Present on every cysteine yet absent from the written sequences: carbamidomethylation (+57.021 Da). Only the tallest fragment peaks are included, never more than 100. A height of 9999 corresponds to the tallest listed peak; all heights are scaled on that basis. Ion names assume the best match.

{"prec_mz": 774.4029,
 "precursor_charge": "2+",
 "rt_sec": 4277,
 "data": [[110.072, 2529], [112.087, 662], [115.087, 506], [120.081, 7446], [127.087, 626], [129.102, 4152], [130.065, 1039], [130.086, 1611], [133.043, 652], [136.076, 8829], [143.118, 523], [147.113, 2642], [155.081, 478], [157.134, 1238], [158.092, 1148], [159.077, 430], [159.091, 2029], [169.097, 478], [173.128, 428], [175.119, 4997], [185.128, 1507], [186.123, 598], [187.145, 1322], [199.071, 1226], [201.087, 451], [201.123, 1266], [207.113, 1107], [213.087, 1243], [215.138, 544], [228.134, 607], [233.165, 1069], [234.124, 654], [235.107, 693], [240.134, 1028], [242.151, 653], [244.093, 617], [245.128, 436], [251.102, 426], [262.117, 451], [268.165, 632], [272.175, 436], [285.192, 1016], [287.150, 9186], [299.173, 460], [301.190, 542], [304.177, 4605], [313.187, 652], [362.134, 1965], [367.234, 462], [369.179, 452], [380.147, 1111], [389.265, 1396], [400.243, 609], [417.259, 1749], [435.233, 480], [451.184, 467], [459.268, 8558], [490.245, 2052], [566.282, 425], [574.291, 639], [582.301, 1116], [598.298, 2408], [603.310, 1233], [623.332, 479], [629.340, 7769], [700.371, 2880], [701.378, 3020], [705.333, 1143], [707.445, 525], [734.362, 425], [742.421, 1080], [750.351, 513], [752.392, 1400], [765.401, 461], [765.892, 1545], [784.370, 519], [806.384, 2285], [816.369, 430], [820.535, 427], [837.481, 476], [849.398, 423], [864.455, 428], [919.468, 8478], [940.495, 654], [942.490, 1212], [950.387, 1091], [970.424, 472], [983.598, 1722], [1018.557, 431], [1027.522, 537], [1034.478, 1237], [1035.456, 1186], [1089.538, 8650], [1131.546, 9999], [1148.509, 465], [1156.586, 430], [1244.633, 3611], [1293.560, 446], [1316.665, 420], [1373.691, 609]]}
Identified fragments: 175.12 y1 +R | 459.27 y4 +ING | 574.29 y5 +D | 705.33 y6 +M | 806.38 y7 +T | 919.47 y8 +I | 1131.55 y10 +PD | 566.28 y10++ | 1244.63 y11 +I | 304.18 b2 +FR | 417.26 b3 +I | 629.34 b5 +PD | 742.42 b6 +I | 1089.54 b9 +TMD | 1316.67 b11 +IN | 1373.69 b12 +G | 158.09 y1-NH3 | 287.15 b2-NH3 | 389.27 a3 | 765.40 precursor-H2O++ | 765.89 precursor-NH3++ | 187.15 int IT-CO | 213.09 int PD | 215.14 int IT | 228.13 int IN | 112.09 R-NH3 immonium | 120.08 F immonium
Peptide: FRIPDITMDINGR
Probability correct: 0.99
Modifications: none | Formula: C67H110N20O20S | Monoisotopic mass: 1546.7926 Da | Precursor mass error: -0.9 ppm | Share of listed intensity explained: 54% | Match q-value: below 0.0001 | Protein's organism: Dreissena polymorpha | Residues whose order the peaks leave open: F1-R2, P4-D5, I10-N11

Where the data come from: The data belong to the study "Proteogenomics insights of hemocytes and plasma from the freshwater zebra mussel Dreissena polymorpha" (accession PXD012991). The sample derives from Dreissena polymorpha. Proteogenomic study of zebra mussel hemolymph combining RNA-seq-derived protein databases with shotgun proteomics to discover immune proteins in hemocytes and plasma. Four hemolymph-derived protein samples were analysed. The enzyme used for digestion was trypsin. Measured on Q Exactive.